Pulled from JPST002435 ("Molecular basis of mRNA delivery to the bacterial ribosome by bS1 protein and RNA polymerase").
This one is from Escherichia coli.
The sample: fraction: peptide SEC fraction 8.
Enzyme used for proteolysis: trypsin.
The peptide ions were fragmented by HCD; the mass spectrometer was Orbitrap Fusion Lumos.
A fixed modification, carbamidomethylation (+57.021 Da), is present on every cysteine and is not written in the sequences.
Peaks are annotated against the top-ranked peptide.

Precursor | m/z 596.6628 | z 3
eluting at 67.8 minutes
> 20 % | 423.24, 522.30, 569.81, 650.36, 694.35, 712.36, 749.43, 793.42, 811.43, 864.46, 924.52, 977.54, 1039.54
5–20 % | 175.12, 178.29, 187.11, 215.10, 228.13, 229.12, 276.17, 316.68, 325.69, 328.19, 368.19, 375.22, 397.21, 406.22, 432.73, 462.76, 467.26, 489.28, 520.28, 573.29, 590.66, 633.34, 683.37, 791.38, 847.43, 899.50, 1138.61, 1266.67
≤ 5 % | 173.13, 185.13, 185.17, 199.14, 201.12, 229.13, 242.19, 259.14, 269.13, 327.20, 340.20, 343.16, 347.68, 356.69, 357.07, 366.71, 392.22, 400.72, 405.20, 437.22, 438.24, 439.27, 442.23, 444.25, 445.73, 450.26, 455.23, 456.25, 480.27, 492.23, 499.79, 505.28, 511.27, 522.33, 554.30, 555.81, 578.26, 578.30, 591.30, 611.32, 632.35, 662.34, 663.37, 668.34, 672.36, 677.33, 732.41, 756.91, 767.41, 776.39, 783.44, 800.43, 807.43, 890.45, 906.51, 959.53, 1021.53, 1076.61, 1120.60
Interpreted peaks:
y(1) 175.12
y(2) 276.17
y(3) 423.24
y(4) 522.30
y(5) 650.36
y(5)++ 325.69
y(6) 749.43
y(6)++ 375.22
y(7) 864.46
y(7)++ 432.73
y(8) 977.54
y(8)++ 489.28
y(9) 1076.61
b(4) 368.19
b(5) 467.26
b(6) 554.30
b(7) 611.32
b(8) 712.36
b(9) 811.43
b(10) 924.52
b(11) 1039.54
b(12) 1138.61
b(13) 1266.67
y(2)-NH3 259.14
y(4)-NH3 505.28
y(5)-H2O 632.35
y(5)-NH3 633.34
y(5)-H2O++ 316.68
y(6)-NH3 732.41
y(6)-NH3++ 366.71
y(7)-NH3 847.43
y(8)-H2O 959.53
y(8)-H2O++ 480.27
b(8)-H2O 694.35
b(9)-H2O 793.42
b(10)-H2O 906.51
b(11)-H2O 1021.53
b(12)-H2O 1120.60
a(4) 340.20
a(5) 439.27
a(9) 783.44
parent-H2O+++ 590.66
internal TV-CO 173.13
internal VS 187.11
internal TV 201.12
internal DV 215.10
internal VQ 228.13
internal ID 229.12
internal PNG 269.13
internal VQV 327.20
internal VID 328.19
internal DVQ 343.16
internal DVQV 442.23
internal PNGVS 455.23
internal IDVQ 456.25
Top candidate: VPNGVSGTVIDVQVFTR, likely / PVNGVSGTVIDVQVFTR, unlikely
Neutral mass: 1786.967 Da